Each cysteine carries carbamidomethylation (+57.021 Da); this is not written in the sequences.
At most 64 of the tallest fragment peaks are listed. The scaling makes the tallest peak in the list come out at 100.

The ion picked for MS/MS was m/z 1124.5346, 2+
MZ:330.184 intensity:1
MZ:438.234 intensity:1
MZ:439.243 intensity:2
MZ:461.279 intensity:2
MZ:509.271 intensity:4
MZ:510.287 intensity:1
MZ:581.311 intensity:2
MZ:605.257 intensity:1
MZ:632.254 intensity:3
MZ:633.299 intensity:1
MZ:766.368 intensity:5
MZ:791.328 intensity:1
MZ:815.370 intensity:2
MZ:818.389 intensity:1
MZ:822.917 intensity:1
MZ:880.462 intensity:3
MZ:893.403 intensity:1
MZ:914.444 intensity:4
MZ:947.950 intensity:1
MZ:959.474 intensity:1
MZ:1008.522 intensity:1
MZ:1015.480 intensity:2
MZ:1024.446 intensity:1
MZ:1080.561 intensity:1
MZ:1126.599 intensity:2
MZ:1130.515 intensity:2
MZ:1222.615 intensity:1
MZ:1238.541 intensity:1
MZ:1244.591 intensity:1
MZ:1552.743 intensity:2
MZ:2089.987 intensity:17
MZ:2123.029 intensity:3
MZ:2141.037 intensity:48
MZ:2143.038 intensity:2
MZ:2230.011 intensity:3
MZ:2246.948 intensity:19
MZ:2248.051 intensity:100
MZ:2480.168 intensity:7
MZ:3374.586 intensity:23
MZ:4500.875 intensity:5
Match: SAPYGEWTLLDTVETDTHGR
Posterior probability: 90%
Mods: none | Elemental formula: C98H146N26O35 | Monoisotopic mass: 2247.0444 Da | Error: +4.6 ppm | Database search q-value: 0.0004 | Measured neutral mass: 2247.055 Da | Residues the ladder does not order: S1-A2, P3-E6, T8-L10, E14-R20
Matched peaks:
815.370 y(7)
914.444 y(8)
1015.480 y(9)
1130.515 y(10)
2089.987 y(18)
605.257 b(6)
791.328 b(7)
2143.038 y(19)-H2O
2248.051 precursor

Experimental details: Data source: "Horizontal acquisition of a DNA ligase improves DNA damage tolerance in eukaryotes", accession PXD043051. The sample was taken from Adineta vaga. Sample details: material: whole animal soluble protein extract. Peptides were produced with trypsin as the protease. The instrument in this experiment was timsTOF Pro.